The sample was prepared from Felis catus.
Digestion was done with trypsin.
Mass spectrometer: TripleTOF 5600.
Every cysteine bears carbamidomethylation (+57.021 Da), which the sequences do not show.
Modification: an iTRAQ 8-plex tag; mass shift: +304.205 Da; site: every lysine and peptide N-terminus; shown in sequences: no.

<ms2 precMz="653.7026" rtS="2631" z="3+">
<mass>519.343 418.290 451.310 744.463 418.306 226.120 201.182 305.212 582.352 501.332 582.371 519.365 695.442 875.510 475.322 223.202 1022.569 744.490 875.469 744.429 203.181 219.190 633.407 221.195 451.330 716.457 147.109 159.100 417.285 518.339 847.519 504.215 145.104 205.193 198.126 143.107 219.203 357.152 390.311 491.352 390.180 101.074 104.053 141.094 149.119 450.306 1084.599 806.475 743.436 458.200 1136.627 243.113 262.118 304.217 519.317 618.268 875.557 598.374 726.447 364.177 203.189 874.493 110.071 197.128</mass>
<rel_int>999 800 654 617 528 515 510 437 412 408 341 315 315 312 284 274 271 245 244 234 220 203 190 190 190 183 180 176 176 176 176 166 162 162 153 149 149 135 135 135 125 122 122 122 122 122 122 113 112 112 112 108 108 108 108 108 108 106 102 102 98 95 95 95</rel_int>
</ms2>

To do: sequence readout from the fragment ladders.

Precursor m/z 653.7026 at 3+ works out to 1958.086 Da neutral mass.

y series, C-terminal end first, starting from the mass of water plus a proton (19.018):
y1 451.310: +432.292 = K(+304.21)
y2 582.352: +131.042 = M
y3 695.442: +113.090 = L/I
y? 1084.599: +389.157 = a gap that this step does not resolve
Difference between MH+ and the last y ion: 874.49 = a gap that this step does not resolve

b series, read from the N-terminus, beginning at a proton (1.007):
b1 418.290: +417.283 = L/I with the terminal +304.21
b2 519.343: +101.053 = T
b4 744.463: +225.120 = perhaps P + Q (order unknown)
b5 875.510: +131.047 = M
b6 1022.569: +147.059 = F
b7 1136.627: +114.058 = N

Across the two ladders, b 1136.627 to the complement of y 695.442: 128.03 = Q

So far the sequence reads LT[225.120 Da]MFNQLMK, with masses in place of the unread parts. I and L are not distinguished.

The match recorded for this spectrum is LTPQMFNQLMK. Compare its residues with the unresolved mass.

225.120 Da is PQ, whose residues add up to 225.111.
The peptide's calculated mass is 1958.094 Da.

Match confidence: 0.99
Ion assignments:
  451.310 y1
  582.352 y2
  695.442 y3
  1084.599 y6
  418.290 b1
  519.343 b2
  744.463 b4
  875.510 b5
  1022.569 b6
  1136.627 b7
  806.475 y4-NH3
  501.332 b2-H2O
  726.447 b4-H2O
  491.352 a2
  716.457 a4
  618.268 internal PQMFN
  104.053 immonium M
  305.212 intact tag